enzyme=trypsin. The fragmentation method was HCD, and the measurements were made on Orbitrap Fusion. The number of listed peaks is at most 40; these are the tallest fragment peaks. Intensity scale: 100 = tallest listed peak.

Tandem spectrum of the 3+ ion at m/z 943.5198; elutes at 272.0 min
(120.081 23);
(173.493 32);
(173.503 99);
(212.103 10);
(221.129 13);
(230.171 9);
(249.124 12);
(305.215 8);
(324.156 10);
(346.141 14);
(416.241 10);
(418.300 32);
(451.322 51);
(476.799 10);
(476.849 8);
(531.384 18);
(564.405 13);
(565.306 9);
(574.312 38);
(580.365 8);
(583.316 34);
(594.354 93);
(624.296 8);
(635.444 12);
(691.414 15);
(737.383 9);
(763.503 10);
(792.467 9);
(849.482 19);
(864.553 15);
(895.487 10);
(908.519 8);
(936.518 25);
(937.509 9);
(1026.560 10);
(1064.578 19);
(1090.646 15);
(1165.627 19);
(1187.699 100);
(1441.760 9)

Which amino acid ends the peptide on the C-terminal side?
Lysine, written K.

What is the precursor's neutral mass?
2827.538 Da = 3 × (m/z − 1.00728).

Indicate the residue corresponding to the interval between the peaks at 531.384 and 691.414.
The two peaks differ by 160.030; this matches cysteine (C) with carbamidomethylation, residue mass 160.031.

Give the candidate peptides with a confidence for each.
[+304.2071]-LLC[+57.0215]TGSQTFESLPPETQALK[+304.2071] - 99%

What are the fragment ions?
451.322 y(1) +K[+304.2071]; 564.405 y(2) +L; 635.444 y(3) +A; 763.503 y(4) +Q; 864.553 y(5) +T; 1090.646 y(7) +PE; 1187.699 y(8) +P; 594.354 y(8)^2; 418.300 b(1) +[+304.2071]-L; 531.384 b(2) +L; 691.414 b(3) +C[+57.0215]; 792.467 b(4) +T; 849.482 b(5) +G; 936.518 b(6) +S; 1064.578 b(7) +Q; 1165.627 b(8) +T; 908.519 a(6); 937.509 precursor-18^3; 221.129 int(TF-28); 249.124 int(TF); 324.156 int(PPE); 120.081 Imm-F; 305.215 tag ion

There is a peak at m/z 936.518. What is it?
Identity of m/z 936.518: b(6) - the first 6 residues (LLCTGS), charge 1+.

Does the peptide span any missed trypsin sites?
Zero missed sites.